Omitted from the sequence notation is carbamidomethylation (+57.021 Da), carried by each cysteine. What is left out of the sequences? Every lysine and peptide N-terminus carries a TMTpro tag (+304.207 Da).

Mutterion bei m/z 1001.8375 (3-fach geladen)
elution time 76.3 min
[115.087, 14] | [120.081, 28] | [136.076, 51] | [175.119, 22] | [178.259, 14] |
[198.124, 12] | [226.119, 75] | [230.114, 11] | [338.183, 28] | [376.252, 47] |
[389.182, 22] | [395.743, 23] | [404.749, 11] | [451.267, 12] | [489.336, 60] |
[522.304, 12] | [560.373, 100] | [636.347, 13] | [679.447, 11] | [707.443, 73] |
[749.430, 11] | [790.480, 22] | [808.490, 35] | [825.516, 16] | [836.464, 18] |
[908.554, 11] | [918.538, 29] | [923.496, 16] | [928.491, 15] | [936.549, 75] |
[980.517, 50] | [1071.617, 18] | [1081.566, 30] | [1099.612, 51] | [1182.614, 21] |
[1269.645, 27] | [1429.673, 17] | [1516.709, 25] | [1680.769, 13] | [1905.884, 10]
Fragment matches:
| m/z | ion |
|---|---|
| 120.081 | imm(F) |
| 136.076 | imm(Y) |
| 175.119 | y1 |
| 198.124 | int(PQ-CO) |
| 226.119 | int(PQ) |
| 230.114 | int(TQ) |
| 338.183 | y2 |
| 376.252 | b1 |
| 389.182 | int(QYP) |
| 451.267 | y3 |
| 489.336 | b2 |
| 522.304 | y4 |
| 560.373 | b3 |
| 636.347 | y5 |
| 679.447 | a4 |
| 707.443 | b4 |
| 749.430 | y6 |
| 790.480 | b5-H2O |
| 808.490 | b5 |
| 836.464 | y7 |
| 908.554 | a6 |
| 918.538 | b6-H2O |
| 923.496 | y8 |
| 936.549 | b6 |
| 980.517 | y9 |
| 1071.617 | a7 |
| 1081.566 | y10 |
| 1099.612 | b7 |
| 1182.614 | y11 |
| 1269.645 | y12 |
| 1429.673 | y13 |
| 1516.709 | y14 |
Proposed sequence: AIAFTQYPQYSCSTTGSSLNAIYR (prob. 99%)
Modified residues: only the fixed ones
Theoretical neutral mass: 3002.4769 Da
Precursor error: +4.6 ppm
Backbone bonds with an ion: 21 of 23
From protein: Ferrochelatase, mitochondrial (Fech, P22315)
Species: Mus musculus
Precursor neutral mass: 3002.491 Da
Residues whose order the peaks leave open: P8-Y10

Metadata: In terms of species, the sample is from Mus musculus. Enzyme used for proteolysis: trypsin. Instrument: Orbitrap Fusion Lumos, HCD.